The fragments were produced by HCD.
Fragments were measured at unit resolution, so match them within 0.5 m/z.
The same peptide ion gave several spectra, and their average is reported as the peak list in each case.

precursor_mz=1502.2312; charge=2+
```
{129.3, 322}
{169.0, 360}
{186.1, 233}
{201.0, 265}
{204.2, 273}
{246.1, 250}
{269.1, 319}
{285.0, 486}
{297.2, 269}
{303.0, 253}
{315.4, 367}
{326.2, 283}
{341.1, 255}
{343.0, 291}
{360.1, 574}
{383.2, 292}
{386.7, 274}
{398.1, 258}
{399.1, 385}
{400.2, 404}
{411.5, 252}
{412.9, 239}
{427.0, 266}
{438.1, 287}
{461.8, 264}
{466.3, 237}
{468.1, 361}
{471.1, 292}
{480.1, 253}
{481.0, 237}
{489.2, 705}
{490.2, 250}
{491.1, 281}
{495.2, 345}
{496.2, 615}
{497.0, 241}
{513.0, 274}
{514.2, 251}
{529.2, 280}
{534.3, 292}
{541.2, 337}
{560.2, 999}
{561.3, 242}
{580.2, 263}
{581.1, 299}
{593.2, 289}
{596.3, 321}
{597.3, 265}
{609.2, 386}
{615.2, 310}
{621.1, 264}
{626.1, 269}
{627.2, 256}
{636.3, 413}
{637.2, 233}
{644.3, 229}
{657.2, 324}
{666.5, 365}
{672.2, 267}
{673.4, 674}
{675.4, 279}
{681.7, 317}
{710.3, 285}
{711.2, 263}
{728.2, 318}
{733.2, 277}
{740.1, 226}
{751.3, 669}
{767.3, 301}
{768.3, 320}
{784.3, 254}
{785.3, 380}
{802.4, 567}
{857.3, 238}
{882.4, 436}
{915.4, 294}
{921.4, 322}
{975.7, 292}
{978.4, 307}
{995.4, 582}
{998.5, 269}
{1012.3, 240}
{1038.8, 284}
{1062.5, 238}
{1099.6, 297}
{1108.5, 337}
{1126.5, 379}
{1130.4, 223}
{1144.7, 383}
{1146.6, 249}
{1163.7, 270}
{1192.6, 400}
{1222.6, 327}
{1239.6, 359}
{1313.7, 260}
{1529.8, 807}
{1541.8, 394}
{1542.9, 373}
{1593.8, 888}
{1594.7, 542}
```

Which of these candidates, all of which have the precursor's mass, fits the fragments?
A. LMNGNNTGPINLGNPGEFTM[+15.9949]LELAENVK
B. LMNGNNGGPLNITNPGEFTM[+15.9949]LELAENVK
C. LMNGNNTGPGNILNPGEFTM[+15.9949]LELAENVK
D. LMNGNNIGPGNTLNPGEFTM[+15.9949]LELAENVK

Answer: A
Matched ions (b and y): 15 for A, 11 for B, 12 for C and 11 for D.

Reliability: 0.99
Ion assignments:
| m/z | ion |
|---|---|
| 560.2 | y5 |
| 1593.8 | y14 |
| 489.2 | y4 |
| 673.4 | y6 |
| 995.4 | b10-NH3 |
| 360.1 | y3 |
| 802.4 | y7 |
| 1594.7 | y14 M+1 |
| 399.1 | b4-NH3 |
| 785.3 | b8-NH3 |
| 1126.5 | b11 |
| 1239.6 | b12 |
| 1108.5 | b11-H2O |
| 915.4 | y8 |
| 471.1 | y4-H2O |
| 1163.7 | y10 |
| 626.1 | b6-H2O |
| 398.1 | b4-H2O |
| 341.1 | b3-H2O |
| 784.3 | b8-H2O |
| 490.2 | y4 M+1 |
| 246.1 | y2 |
| 1146.6 | y10-NH3 |
| 561.3 | y5 M+1 |
| 1062.5 | y9 |
| 644.3 | b6 |